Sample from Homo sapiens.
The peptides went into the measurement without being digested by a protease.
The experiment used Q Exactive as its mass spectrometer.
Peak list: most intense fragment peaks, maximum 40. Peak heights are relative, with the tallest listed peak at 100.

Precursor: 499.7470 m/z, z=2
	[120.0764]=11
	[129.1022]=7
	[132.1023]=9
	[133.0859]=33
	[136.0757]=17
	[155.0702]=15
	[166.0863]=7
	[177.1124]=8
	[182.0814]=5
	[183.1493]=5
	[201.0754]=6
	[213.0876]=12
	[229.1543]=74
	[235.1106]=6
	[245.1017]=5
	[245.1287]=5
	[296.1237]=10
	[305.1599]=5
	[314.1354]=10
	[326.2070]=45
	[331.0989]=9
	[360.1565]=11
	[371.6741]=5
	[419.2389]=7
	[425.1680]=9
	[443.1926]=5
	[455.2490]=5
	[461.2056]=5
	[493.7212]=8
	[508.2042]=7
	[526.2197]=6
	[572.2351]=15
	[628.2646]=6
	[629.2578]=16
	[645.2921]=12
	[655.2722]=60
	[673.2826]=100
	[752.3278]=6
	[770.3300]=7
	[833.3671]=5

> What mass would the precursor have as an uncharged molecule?
By the relation M = (m/z − 1.00728) × 2, M is 997.479 Da.

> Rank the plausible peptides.
FPDPDTPPL (confident)

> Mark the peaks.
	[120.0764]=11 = ?
	[129.1022]=7 = ?
	[132.1023]=9 = y1
	[133.0859]=33 = ?
	[136.0757]=17 = ?
	[155.0702]=15 = ?
	[166.0863]=7 = ?
	[177.1124]=8 = ?
	[182.0814]=5 = ?
	[183.1493]=5 = ?
	[201.0754]=6 = ?
	[213.0876]=12 = internal PD
	[229.1543]=74 = y2
	[235.1106]=6 = ?
	[245.1017]=5 = ?
	[245.1287]=5 = b2
	[296.1237]=10 = internal PDT-H2O
	[305.1599]=5 = ?
	[314.1354]=10 = internal PDT
	[326.2070]=45 = y3
	[331.0989]=9 = ?
	[360.1565]=11 = b3
	[371.6741]=5 = ?
	[419.2389]=7 = ?
	[425.1680]=9 = internal PDPD
	[443.1926]=5 = ?
	[455.2490]=5 = ?
	[461.2056]=5 = ?
	[493.7212]=8 = ?
	[508.2042]=7 = ?
	[526.2197]=6 = ?
	[572.2351]=15 = b5
	[628.2646]=6 = ?
	[629.2578]=16 = ?
	[645.2921]=12 = a6
	[655.2722]=60 = b6-H2O
	[673.2826]=100 = b6
	[752.3278]=6 = b7-H2O
	[770.3300]=7 = b7
	[833.3671]=5 = ?

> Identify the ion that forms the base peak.
It is b6 at m/z 673.2826: the first 6 residues (FPDPDT), charge 1+.

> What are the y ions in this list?
y1, y2 and y3.

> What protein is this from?
Ubiquitin thioesterase OTU1 (YOD1, Q5VVQ6), residues 275 to 283.

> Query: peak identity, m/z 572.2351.
Ion b5 is the peak at m/z 572.2351: the first 5 residues (FPDPD), charge 1+.